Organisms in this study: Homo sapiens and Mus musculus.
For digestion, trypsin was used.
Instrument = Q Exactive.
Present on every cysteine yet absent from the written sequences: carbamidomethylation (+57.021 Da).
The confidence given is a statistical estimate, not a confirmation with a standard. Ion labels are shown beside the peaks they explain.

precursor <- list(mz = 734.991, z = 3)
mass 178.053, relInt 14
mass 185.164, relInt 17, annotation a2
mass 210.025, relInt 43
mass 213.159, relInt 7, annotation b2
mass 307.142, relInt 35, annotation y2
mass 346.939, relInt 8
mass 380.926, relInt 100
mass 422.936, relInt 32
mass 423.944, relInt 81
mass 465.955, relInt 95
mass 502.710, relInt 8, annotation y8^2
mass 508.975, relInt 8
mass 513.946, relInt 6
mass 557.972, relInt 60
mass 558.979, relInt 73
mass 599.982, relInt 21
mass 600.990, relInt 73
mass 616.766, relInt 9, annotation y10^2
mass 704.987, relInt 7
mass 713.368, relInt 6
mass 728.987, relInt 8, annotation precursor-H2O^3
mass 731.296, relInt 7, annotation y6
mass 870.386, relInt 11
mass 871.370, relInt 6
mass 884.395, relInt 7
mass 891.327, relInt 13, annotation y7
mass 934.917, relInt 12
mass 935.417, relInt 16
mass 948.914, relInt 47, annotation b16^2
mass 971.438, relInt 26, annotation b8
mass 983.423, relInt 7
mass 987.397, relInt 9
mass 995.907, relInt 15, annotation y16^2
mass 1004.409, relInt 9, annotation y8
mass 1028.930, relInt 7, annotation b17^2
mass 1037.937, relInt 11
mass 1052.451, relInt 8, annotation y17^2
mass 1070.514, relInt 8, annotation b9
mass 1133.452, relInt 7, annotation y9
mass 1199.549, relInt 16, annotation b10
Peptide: VLNDRDEEVELCSSVECK + a sodium ion in place of a proton (+21.982 Da) (site open)
How sure: highly likely, 90%